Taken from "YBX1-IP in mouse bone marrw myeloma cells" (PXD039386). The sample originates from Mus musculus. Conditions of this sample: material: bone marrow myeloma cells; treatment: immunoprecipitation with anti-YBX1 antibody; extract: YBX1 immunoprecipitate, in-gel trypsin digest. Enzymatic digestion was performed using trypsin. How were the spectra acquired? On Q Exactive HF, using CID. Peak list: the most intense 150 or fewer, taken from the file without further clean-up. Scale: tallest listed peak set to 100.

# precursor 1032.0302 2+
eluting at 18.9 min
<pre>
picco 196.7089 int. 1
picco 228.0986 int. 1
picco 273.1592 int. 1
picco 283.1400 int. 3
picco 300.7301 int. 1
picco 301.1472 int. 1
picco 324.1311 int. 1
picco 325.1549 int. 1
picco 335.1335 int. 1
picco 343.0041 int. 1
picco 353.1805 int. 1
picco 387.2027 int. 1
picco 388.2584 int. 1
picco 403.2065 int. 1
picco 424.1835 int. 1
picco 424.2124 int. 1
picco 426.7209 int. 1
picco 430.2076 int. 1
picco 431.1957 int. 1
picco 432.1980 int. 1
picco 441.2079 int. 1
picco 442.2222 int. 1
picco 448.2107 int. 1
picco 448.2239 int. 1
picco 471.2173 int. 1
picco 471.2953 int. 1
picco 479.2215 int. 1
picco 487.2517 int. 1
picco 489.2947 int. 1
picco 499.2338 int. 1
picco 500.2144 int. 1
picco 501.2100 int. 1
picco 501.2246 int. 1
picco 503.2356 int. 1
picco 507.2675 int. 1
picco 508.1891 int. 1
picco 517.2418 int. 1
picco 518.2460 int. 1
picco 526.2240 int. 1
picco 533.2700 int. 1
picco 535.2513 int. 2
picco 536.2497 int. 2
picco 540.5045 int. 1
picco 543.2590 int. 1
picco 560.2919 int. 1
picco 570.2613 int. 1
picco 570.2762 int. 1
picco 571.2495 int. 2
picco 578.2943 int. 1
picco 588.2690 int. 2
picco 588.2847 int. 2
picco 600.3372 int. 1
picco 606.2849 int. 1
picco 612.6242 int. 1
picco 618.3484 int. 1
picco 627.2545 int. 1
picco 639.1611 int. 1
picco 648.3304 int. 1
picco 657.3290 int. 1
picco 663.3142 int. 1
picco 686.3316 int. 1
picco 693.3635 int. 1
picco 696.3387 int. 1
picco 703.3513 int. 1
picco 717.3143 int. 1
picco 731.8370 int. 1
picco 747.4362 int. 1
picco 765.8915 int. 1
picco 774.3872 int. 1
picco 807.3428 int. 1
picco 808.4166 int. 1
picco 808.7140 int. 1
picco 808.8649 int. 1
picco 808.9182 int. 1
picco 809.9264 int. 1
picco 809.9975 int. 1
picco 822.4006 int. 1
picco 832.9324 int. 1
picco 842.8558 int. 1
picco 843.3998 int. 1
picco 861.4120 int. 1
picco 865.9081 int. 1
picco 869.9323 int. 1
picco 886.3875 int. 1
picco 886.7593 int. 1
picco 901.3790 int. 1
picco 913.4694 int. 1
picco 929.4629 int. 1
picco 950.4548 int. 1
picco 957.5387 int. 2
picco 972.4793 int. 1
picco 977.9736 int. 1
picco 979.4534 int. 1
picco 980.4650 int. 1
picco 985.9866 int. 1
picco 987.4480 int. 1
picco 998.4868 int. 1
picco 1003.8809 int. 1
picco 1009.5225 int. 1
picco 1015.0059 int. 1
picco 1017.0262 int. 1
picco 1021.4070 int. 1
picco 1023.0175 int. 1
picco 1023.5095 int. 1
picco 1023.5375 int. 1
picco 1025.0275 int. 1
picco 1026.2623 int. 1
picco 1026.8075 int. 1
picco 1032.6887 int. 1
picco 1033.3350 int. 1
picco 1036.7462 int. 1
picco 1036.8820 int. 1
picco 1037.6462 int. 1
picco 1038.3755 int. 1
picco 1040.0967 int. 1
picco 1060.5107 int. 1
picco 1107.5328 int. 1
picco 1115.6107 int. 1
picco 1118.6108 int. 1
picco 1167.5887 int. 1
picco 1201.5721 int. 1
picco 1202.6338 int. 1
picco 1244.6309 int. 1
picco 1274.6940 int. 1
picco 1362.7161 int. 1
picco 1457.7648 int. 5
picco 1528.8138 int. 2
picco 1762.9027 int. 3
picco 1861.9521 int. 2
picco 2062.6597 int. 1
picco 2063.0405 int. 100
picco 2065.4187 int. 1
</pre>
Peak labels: 388.26 (y4), 489.29 (y5), 618.35 (y6), 957.54 (y9), 1115.61 (y11), 1202.63 (y12), 1457.76 (y15), 1528.81 (y16), 808.42 (y17²⁺), 1762.90 (y18), 1861.95 (y19), 301.15 (b3), 448.22 (b4), 535.25 (b5), 606.28 (b6), 703.35 (b7), 861.41 (b9), 471.30 (y5-H2O), 600.34 (y6-H2O), 283.14 (b3-H2O), 430.21 (b4-H2O), 517.24 (b5-H2O), 588.28 (b6-H2O), 843.40 (b9-H2O), 987.45 (b11-H2O), 950.45 (b20-NH3²⁺), 273.16 (a3), 578.29 (a6), 1023.02 (precursor-H2O²⁺), 1023.51 (precursor-NH3²⁺), 2063.04 (precursor), 808.92 (y17²⁺ isotope)
Likeliest peptide: (cam)-GSVFSAPSASGTPNKETAGLK (confidence 0.35)
Precursor neutral mass: 2062.046 Da